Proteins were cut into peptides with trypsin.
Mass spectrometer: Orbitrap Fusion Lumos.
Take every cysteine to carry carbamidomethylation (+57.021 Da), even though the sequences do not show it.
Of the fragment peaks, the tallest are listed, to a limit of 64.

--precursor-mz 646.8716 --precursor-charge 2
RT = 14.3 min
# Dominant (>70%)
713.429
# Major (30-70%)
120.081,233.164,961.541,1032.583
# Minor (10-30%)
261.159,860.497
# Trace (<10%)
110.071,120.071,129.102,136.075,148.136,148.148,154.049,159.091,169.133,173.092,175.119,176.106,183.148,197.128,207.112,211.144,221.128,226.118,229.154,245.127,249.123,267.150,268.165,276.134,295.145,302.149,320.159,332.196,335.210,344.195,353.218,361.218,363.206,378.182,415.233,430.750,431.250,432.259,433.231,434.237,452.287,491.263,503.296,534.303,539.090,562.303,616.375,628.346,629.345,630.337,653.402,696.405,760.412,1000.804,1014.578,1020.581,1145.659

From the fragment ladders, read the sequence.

Precursor m/z = 646.8716, charge = 2+, neutral mass = 1291.729 Da.

Take water plus a proton (19.018) as the start and read the y series from the C-terminus:
y1 175.119: +156.101 = R
y ion 361.218: +186.099 = a gap consistent with W, or S + V
y ion 432.259: +71.041 = A
y ion 503.296: +71.037 = A
y ion 616.375: +113.079 = L/I
y ion 713.429: +97.054 = P
y ion 860.497: +147.068 = F
y ion 961.541: +101.044 = T
y ion 1032.583: +71.042 = A
y ion 1145.659: +113.076 = L/I
MH+ - last y ion: 147.08 = F

b series, read from the N-terminus, starting from a proton (1.007):
b2 261.159: +260.152 = a gap consistent with F + L/I
b3 332.196: +71.037 = A

Reading, N- to C-terminus: FLATFPLAA[gap 186.099]R (unresolved stretches are given as masses). Leu and Ile weigh the same, so both are written L.

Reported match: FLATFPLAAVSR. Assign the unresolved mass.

- VS: calculated 186.100, observed 186.099
Calculated mass 1291.729 Da; observed 1291.729 Da.

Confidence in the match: confident
Explained peaks: 120.081: imm. F, 173.092: internal AT, 175.119: y1, 183.148: internal PL-28, 211.144: internal PL, 221.128: internal TF-28, 233.164: a2, 245.127: y2-17, 249.123: internal TF, 261.159: b2, 302.149: internal ATF-18, 320.159: internal ATF, 332.196: b3, 344.195: y3-17, 353.218: internal PLAA, 361.218: y3, 415.233: b4-18, 430.750: y8^2, 431.250: y8^2 M+1, 432.259: y4, 452.287: internal PLAAV, 503.296: y5, 562.303: b5-18, 616.375: y6, 696.405: y7-17, 713.429: y7, 860.497: y8, 961.541: y9, 1014.578: y10-18, 1032.583: y10, 1145.659: y11